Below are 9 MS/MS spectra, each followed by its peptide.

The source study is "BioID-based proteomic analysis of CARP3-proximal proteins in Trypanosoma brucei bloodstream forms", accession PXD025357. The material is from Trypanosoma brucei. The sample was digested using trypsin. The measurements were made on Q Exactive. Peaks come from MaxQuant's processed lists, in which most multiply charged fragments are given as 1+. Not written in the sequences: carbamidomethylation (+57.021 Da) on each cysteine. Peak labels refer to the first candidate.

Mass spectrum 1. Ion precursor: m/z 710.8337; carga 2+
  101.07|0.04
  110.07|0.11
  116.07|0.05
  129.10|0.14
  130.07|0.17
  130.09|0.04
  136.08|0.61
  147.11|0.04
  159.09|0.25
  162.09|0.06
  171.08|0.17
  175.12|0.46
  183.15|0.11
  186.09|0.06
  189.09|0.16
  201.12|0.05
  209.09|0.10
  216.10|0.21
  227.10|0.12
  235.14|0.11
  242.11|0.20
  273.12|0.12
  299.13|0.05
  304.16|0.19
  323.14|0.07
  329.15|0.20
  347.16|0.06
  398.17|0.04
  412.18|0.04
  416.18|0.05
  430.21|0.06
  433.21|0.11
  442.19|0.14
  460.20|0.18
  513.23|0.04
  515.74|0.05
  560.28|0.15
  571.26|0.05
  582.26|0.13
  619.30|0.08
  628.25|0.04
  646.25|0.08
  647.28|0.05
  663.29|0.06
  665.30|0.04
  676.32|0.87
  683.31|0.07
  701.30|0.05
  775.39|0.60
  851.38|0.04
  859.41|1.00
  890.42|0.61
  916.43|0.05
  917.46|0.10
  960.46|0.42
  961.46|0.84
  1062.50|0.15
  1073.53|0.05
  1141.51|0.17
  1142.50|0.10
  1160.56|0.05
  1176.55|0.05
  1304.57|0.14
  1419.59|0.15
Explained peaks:
175.12  y1
304.16  y2
433.21  y3
619.30  y5
676.32  y6
775.39  y7
890.42  y8
961.46  y9
1062.50  y10
1176.55  y11
460.20  b4
416.18  y3-NH3
227.10  b2-H2O
442.19  b4-H2O
513.23  b5-H2O
628.25  b6-H2O
116.07  a1
216.10  internal-TN
Match: (+42.01)-TTNTADVGSVEER 99%

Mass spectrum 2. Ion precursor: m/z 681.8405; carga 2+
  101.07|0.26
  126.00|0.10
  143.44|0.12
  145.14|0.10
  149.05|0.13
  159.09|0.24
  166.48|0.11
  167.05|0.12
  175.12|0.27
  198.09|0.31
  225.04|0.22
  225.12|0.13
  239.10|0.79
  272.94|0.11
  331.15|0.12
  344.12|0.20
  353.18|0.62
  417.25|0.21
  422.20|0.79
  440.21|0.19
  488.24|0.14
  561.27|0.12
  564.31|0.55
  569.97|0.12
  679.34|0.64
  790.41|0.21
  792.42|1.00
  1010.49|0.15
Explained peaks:
175.12  y1
417.25  y3
564.31  y4
679.34  y5
792.42  y6
1010.49  y8
225.12  b2
353.18  b3
440.21  b4
561.27  y9-NH3^2+
422.20  b4-H2O
101.07  immonium Q
Match: (-17.03)-QIQSMIDFIER 99%

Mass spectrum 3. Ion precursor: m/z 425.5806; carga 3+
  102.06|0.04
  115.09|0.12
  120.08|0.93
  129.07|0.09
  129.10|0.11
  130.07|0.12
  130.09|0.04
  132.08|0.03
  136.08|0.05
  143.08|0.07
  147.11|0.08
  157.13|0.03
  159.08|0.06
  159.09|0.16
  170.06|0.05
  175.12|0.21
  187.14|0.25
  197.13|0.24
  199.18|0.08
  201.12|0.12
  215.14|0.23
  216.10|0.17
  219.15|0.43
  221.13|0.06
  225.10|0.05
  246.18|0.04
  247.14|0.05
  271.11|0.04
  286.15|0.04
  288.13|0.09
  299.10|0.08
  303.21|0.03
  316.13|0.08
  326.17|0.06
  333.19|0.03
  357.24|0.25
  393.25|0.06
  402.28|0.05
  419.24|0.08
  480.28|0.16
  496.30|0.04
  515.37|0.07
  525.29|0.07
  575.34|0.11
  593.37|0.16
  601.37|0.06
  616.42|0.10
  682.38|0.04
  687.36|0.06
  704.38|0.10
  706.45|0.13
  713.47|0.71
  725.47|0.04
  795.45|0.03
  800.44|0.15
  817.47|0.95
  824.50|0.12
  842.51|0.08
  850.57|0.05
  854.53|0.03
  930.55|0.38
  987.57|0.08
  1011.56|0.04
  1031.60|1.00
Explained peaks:
175.12  y1
303.21  y2
402.28  y3
515.37  y4
616.42  y5
713.47  y6
357.24  y6^2+
842.51  y7
247.14  b2
824.50  y7-H2O
1011.56  y8-NH3
219.15  a2
102.06  immonium E
120.08  immonium F
159.09  immonium W
Match: FVWEPTLVKR 99%

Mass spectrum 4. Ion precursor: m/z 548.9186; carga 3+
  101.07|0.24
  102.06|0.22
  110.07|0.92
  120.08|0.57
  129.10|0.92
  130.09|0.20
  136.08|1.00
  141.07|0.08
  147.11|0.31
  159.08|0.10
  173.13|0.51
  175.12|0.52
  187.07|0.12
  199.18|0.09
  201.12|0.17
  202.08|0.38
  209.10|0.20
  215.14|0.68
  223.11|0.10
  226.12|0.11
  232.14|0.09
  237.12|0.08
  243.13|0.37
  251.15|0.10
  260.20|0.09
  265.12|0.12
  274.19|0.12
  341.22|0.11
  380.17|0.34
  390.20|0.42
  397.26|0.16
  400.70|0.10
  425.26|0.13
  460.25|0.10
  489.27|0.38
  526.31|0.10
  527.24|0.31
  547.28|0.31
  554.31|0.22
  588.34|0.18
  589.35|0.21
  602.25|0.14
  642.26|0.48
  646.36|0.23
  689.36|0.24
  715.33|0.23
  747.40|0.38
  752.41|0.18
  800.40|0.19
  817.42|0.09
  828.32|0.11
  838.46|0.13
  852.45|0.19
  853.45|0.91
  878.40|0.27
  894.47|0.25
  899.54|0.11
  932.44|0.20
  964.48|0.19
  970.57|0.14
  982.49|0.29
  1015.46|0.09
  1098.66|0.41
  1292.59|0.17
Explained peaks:
147.11  y1
260.20  y2
397.26  y3
526.31  y4
689.36  y5
817.42  y6
932.44  y7
209.10  b2
380.17  b4
527.24  b5
642.26  b6
828.32  b8
129.10  y1-H2O
130.09  y1-NH3
800.40  y6-NH3
400.70  y6-NH3^2+
101.07  immonium Q
102.06  immonium E
110.07  immonium H
120.08  immonium F
136.08  immonium Y
Match: HAGNFDADQYEHLK 99%

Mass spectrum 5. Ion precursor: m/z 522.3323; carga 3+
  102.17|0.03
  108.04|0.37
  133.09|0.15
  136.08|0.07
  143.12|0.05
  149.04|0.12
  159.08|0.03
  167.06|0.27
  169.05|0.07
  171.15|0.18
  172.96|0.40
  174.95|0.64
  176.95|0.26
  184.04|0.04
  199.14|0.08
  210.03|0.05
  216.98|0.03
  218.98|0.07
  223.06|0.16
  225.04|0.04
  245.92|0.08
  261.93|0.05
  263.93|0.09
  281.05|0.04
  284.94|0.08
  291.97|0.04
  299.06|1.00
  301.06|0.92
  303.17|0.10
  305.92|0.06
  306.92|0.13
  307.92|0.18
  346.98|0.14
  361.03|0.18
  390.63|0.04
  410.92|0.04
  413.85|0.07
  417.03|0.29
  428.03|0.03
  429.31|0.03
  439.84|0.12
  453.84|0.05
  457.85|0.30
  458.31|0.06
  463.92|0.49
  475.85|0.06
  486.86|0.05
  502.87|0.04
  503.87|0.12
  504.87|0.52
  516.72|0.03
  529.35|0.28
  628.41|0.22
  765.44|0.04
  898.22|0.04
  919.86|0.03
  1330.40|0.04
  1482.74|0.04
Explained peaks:
458.31  y4
529.35  y5
628.41  y6
199.14  b2
171.15  a2
Match: VVSSPLVAALVALAVR 90%

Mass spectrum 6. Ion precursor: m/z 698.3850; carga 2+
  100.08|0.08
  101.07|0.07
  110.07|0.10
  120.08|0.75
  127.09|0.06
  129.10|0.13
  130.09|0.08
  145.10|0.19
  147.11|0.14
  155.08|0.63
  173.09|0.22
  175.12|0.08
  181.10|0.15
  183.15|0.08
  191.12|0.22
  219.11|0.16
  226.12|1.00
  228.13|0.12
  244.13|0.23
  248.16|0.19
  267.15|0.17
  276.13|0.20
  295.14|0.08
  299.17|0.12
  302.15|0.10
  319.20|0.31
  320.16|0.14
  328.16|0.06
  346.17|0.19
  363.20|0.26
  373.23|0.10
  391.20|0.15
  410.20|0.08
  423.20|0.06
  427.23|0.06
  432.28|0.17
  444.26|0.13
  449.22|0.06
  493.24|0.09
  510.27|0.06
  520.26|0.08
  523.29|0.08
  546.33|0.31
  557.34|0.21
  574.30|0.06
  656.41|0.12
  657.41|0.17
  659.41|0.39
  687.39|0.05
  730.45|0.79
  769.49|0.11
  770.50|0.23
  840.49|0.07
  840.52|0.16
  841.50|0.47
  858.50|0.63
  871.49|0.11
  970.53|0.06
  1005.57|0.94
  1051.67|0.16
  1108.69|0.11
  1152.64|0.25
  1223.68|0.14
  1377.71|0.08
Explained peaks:
147.11  y1
248.16  y2
319.20  y3
432.28  y4
546.33  y5
659.41  y6
730.45  y7
858.50  y8
1005.57  y9
1152.64  y10
1223.68  y11
173.09  b2
244.13  b3
391.20  b4
129.10  y1-H2O
130.09  y1-NH3
840.49  y8-H2O
155.08  b2-H2O
226.12  b3-H2O
520.26  b5-H2O
145.10  a2
363.20  a4
191.12  internal-AF-CO
219.11  internal-AF
228.13  internal-LN
267.15  internal-FF-CO
276.13  internal-FQ
295.14  internal-FF
299.17  internal-ALN
302.15  internal-TAF-H2O
320.16  internal-TAF
423.20  internal-FFQ
427.23  internal-QALN
101.07  immonium Q
120.08  immonium F
Match: ATAFFQALNIATK 99%

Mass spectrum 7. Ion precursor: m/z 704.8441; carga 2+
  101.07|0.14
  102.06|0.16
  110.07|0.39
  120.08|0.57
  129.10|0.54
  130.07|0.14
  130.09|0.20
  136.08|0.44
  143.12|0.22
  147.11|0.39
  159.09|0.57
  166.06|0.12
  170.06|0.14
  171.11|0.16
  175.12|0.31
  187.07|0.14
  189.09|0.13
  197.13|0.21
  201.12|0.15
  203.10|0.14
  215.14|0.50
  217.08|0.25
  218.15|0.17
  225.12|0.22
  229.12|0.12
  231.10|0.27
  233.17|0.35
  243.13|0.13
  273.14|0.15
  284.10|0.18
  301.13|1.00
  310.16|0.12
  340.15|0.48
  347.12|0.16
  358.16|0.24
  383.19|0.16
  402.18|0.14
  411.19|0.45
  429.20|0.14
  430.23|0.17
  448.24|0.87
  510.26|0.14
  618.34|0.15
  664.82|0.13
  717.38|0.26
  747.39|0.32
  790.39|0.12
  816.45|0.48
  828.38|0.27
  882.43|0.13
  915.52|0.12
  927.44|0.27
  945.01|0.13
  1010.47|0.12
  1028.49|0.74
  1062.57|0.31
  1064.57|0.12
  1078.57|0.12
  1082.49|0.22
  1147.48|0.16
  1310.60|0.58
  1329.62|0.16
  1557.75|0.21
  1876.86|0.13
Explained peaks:
147.11  y1
218.15  y2
618.34  y6
747.39  y7
1062.57  y10
347.12  b2
129.10  y1-H2O
130.09  y1-NH3
201.12  y2-NH3
102.06  immonium E
159.09  immonium W
Match: WCTTIEATVEAK 85%; or WCTTIEAVTEAK 5%
These differ by one swap of neighbours.

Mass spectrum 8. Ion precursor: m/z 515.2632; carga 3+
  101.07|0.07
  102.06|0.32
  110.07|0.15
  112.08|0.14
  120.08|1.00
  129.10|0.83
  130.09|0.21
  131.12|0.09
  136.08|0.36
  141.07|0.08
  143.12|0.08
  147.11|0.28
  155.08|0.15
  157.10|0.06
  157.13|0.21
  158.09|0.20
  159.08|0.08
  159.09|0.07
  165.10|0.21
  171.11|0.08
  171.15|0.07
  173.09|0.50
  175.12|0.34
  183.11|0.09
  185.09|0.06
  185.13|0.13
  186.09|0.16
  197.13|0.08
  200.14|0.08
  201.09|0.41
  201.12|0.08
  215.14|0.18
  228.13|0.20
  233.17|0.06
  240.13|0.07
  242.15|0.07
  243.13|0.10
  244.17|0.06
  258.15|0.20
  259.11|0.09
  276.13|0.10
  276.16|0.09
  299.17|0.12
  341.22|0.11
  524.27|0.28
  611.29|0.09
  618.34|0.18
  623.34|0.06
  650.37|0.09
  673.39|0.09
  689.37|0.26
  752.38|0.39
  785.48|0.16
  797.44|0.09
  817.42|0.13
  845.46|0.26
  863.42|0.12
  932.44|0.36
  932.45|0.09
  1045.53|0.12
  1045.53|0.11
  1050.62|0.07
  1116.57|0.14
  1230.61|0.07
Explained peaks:
147.11  y1
276.16  y2
524.27  y4
623.34  y5
817.42  y7
932.44  y8
1045.53  y9
1116.57  y10
1230.61  y11
201.09  b2
129.10  y1-H2O
130.09  y1-NH3
258.15  y2-H2O
173.09  a2
299.17  internal-INA
102.06  immonium E
110.07  immonium H
120.08  immonium F
Match: AEINAIDGHVTFEK 99%

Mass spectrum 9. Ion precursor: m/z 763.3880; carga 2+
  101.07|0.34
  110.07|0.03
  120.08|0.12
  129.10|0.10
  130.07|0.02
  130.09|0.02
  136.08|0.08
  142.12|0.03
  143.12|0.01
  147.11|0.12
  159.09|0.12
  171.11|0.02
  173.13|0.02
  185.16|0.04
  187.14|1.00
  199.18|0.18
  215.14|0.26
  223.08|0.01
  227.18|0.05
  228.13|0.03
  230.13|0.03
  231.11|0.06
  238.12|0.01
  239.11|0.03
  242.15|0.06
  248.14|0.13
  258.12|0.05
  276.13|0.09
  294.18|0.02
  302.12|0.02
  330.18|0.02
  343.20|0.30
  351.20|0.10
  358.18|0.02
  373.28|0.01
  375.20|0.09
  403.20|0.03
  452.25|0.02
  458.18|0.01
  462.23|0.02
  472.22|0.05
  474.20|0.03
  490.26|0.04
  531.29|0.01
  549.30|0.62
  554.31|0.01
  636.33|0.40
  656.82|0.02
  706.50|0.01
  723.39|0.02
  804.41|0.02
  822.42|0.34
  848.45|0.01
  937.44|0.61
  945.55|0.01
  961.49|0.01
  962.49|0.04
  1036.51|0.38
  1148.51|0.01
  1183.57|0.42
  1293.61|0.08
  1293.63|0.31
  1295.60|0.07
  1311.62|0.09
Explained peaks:
147.11  y1
294.18  y2
351.20  y3
452.25  y4
549.30  y5
636.33  y6
822.42  y7
937.44  y8
1036.51  y9
1183.57  y10
1311.62  y11
215.14  b2
343.20  b3
490.26  b4
129.10  y1-H2O
130.09  y1-NH3
531.29  y5-H2O
804.41  y7-H2O
403.20  y7-NH3^2+
1293.63  y11-H2O
187.14  a2
242.15  internal-IQ
248.14  internal-QF-CO
276.13  internal-QF
302.12  internal-DW
375.20  internal-QFV
472.22  internal-WSPT
101.07  immonium Q
120.08  immonium F
159.09  immonium W
Match: TIQFVDWSPTGFK 99%